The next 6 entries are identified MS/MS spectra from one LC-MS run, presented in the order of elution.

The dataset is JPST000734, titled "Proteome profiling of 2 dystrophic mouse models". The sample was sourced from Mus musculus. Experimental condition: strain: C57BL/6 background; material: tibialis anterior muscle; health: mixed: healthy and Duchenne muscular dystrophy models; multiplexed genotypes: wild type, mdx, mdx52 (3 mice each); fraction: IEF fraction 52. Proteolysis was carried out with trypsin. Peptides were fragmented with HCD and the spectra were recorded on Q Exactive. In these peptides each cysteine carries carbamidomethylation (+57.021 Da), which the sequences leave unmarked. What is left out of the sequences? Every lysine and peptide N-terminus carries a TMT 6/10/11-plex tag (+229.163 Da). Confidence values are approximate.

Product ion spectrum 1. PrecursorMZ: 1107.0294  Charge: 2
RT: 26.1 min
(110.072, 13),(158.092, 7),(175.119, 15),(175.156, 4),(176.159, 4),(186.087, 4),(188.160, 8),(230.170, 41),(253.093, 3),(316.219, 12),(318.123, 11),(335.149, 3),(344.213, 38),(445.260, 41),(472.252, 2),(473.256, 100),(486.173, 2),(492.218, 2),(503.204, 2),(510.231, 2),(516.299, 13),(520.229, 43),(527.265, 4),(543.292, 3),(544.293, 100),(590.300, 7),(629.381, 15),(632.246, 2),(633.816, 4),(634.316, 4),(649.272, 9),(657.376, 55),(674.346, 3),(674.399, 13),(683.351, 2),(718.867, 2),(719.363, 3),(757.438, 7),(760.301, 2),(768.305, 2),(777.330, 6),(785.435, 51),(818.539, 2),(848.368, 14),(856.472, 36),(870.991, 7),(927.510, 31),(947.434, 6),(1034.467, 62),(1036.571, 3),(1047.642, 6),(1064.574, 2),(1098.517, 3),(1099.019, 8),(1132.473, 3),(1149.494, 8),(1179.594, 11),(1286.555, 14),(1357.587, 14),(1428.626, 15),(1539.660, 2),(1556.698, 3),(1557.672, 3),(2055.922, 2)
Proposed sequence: NEAIQAAHDSVAQEGQCR
Probability: 0.99
Other possibilities: none in contention
Error: -2.3 ppm; Share of listed intensity explained: 93%; Backbone bonds with an ion: 16 of 17; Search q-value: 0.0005; From protein: Ubiquitin carboxyl-terminal hydrolase isozyme L1 (Uchl1, Q9R0P9)
Annotated peaks: 175.119 y1; 335.149 y2; 520.229 y4; 649.272 y5; 777.330 y6; 848.368 y7; 947.434 y8; 1034.467 y9; 1149.494 y10; 1286.555 y11; 1357.587 y12; 1428.626 y13; 1556.698 y14; 344.213 b1; 473.256 b2; 544.293 b3; 657.376 b4; 785.435 b5; 856.472 b6; 927.510 b7; 1064.574 b8; 1179.594 b9; 590.300 b9++; 633.816 b10++; 683.351 b11++; 718.867 b12++; 158.092 y1-NH3; 318.123 y2-NH3; 503.204 y4-NH3; 632.246 y5-NH3; 760.301 y6-NH3; 1132.473 y10-NH3; 1539.660 y14-NH3; 527.265 b3-NH3; 674.346 b11-H2O++; 316.219 a1; 445.260 a2; 516.299 a3; 629.381 a4; 757.438 a5; 1036.571 a8; 1098.517 precursor-NH3++; 186.087 internal GQ; 253.093 internal HD; 110.072 Imm-H; 230.170 intact tag; 634.316 b10++ isotope; 719.363 b12++ isotope; 1099.019 precursor-NH3++ isotope

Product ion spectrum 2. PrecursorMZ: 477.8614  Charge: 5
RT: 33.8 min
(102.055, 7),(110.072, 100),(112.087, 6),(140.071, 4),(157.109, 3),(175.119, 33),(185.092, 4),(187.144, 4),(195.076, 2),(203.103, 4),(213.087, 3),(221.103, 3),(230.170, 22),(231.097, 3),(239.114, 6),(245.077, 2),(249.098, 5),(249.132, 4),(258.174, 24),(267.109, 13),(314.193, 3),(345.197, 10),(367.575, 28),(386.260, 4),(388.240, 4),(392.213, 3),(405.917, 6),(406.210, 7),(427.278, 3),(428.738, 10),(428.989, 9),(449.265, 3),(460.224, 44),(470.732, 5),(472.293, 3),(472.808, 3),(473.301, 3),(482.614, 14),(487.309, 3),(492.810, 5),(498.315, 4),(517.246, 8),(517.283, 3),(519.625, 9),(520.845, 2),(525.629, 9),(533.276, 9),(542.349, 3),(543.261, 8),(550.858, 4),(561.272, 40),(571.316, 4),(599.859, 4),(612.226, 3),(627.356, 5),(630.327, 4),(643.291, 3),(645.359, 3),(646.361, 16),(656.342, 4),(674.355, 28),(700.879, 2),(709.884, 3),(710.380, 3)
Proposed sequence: DDTLHETEDVKEAIRR
Probability: 0.99
Other possibilities: none in contention
Error: +0.2 ppm; Share of listed intensity explained: 83%; Backbone bonds with an ion: 10 of 15; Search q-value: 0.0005; From protein: Cytochrome b-c1 complex subunit 7 (Uqcrb, Q9D855)
Annotated peaks: 175.119 y1; 258.174 y4++; 550.858 y7++; 367.575 y7+++; 405.917 y8+++; 482.614 y10+++; 525.629 y11+++; 571.316 y12+++; 345.197 b1; 460.224 b2; 561.272 b3; 674.355 b4; 406.210 b5++; 470.732 b6++; 643.291 b9++; 157.109 y1-H2O; 314.193 y2-NH3; 427.278 y3-NH3; 498.315 y4-NH3; 627.356 y5-NH3; 492.810 y6-NH3++; 542.349 y7-NH3++; 599.859 y8-NH3++; 543.261 b3-H2O; 656.342 b4-H2O; 533.276 a3; 646.361 a4; 203.103 internal ET-CO; 213.087 internal ET-H2O; 231.097 internal ET; 239.114 internal HE-CO; 245.077 internal ED; 249.098 internal HE-H2O; 267.109 internal HE; 487.309 internal KE; 102.055 Imm-E; 110.072 Imm-H; 112.087 Imm-R-NH3; 230.170 intact tag

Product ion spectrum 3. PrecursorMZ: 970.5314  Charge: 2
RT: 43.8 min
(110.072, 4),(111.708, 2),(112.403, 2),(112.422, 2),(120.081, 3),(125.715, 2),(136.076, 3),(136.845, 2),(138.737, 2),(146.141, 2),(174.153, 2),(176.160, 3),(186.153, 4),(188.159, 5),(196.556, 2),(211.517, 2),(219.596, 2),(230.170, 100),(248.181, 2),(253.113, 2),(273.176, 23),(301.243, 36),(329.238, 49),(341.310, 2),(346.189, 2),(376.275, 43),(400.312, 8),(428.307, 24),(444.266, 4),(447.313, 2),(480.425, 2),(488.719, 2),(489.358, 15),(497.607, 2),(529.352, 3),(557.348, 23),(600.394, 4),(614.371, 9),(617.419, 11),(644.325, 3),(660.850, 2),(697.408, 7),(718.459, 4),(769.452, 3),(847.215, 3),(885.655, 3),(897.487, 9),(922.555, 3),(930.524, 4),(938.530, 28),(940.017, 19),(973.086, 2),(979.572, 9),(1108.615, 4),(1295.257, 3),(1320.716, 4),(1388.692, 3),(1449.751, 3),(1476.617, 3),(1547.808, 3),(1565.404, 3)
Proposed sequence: VVEGM(+15.99)AEGGFTQIK
Probability: 0.99
Other possibilities: none in contention
Error: -0.4 ppm; Share of listed intensity explained: 73%; Backbone bonds with an ion: 11 of 13; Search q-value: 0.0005; From protein: Pikachurin (Egflam, Q4VBE4)
Annotated peaks: 376.275 y1; 489.358 y2; 617.419 y3; 718.459 y4; 922.555 y6; 979.572 y7; 1108.615 y8; 329.238 b1; 428.307 b2; 557.348 b3; 614.371 b4; 600.394 y3-NH3; 697.408 b5-CH4SO; 897.487 b7-CH4SO; 301.243 a1; 400.312 a2; 529.352 a3; 938.530 precursor-CH4SO++; 120.081 Imm-F; 230.170 intact tag

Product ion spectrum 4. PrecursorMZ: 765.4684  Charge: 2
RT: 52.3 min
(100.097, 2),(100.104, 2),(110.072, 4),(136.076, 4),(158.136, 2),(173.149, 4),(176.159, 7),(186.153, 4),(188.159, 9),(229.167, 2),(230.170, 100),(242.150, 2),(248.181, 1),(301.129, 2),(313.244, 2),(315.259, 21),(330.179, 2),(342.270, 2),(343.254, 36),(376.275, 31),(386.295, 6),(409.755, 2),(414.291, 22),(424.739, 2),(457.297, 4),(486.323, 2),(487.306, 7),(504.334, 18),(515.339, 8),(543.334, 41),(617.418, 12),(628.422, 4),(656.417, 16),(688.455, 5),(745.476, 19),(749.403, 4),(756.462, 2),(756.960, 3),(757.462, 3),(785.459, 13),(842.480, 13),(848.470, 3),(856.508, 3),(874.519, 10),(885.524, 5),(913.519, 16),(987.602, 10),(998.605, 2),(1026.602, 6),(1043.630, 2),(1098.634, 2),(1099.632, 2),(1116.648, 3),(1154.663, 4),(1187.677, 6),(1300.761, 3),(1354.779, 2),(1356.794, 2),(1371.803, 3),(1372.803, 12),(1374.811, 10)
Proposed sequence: LAELEGALQK
Probability: 0.99
Other possibilities: none in contention
Error: -0.5 ppm; Share of listed intensity explained: 83%; Backbone bonds with an ion: 9 of 9; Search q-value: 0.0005
Annotated peaks: 376.275 y1; 504.334 y2; 617.418 y3; 688.455 y4; 745.476 y5; 874.519 y6; 987.602 y7; 1116.648 y8; 1187.677 y9; 343.254 b1; 414.291 b2; 543.334 b3; 656.417 b4; 785.459 b5; 842.480 b6; 913.519 b7; 1026.602 b8; 1154.663 b9; 486.323 y2-H2O; 487.306 y2-NH3; 856.508 y6-H2O; 1098.634 y8-H2O; 315.259 a1; 386.295 a2; 515.339 a3; 628.422 a4; 757.462 a5; 885.524 a7; 998.605 a8; 756.462 precursor-H2O++; 756.960 precursor-NH3++; 242.150 internal LQ; 230.170 intact tag; 1099.632 y8-H2O isotope

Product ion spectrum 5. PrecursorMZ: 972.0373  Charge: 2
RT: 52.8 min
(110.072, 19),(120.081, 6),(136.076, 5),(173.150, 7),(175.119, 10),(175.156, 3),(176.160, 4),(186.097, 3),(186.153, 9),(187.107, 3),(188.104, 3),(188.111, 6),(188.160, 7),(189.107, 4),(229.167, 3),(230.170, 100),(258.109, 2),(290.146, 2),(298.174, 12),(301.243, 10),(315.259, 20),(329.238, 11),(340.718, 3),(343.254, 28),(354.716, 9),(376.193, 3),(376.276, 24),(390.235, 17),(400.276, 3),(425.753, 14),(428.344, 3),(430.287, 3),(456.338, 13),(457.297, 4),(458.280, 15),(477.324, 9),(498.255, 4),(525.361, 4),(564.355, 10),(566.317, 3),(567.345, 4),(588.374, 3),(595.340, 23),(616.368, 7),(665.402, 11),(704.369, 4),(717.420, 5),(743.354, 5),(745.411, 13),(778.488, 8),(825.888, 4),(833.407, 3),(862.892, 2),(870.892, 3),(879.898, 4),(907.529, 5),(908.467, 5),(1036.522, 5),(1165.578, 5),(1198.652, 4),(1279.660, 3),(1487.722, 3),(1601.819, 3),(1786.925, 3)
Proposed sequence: LLCEYQELTSTK
Probability: 0.90
Other possibilities: none in contention
Error: +5.8 ppm; Share of listed intensity explained: 51%; Backbone bonds with an ion: 11 of 11; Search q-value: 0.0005
Annotated peaks: 376.276 y1; 477.324 y2; 564.355 y3; 665.402 y4; 778.488 y5; 907.529 y6; 1198.652 y8; 1487.722 y10; 343.254 b1; 456.338 b2; 616.368 b3; 745.411 b4; 908.467 b5; 1165.578 b7; 315.259 a1; 428.344 a2; 588.374 a3; 717.420 a4; 136.076 Imm-Y; 230.170 intact tag

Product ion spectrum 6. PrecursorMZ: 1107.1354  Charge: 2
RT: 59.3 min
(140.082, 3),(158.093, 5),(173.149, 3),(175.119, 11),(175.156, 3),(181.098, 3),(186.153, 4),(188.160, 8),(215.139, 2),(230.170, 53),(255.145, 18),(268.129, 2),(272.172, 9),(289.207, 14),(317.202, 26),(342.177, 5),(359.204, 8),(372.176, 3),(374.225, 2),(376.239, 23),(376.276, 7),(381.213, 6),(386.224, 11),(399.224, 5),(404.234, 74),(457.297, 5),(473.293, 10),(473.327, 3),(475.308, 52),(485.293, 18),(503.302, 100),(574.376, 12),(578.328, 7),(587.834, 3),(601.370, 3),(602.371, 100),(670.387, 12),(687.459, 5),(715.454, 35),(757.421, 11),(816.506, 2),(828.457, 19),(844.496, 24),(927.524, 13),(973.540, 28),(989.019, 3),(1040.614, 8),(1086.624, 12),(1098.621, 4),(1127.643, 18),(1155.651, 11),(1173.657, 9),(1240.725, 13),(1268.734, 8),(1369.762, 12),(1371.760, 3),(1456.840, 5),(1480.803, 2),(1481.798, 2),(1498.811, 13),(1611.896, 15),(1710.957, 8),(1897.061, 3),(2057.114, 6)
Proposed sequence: SSVVIEELSLVASPTLSPR
Probability: 0.99
Other possibilities: none in contention
Error: +2.0 ppm; Share of listed intensity explained: 91%; Backbone bonds with an ion: 16 of 18; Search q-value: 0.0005; From protein: Serine/threonine-protein kinase N2 (Pkn2, Q8BWW9)
Annotated peaks: 175.119 y1; 272.172 y2; 359.204 y3; 670.387 y6; 757.421 y7; 828.457 y8; 927.524 y9; 1040.614 y10; 1127.643 y11; 1240.725 y12; 1369.762 y13; 1498.811 y14; 1611.896 y15; 1710.957 y16; 1897.061 y18; 317.202 b1; 404.234 b2; 503.302 b3; 602.371 b4; 715.454 b5; 844.496 b6; 973.540 b7; 1086.624 b8; 1173.657 b9; 1456.840 b12; 158.093 y1-NH3; 255.145 y2-NH3; 342.177 y3-NH3; 1480.803 y14-H2O; 386.224 b2-H2O; 485.293 b3-H2O; 1155.651 b9-H2O; 1268.734 b10-H2O; 289.207 a1; 376.239 a2; 475.308 a3; 574.376 a4; 687.459 a5; 816.506 a6; 1098.621 precursor-NH3++; 215.139 internal TL; 372.176 internal IEE; 399.224 internal SPTL; 230.170 intact tag; 1481.798 y14-H2O isotope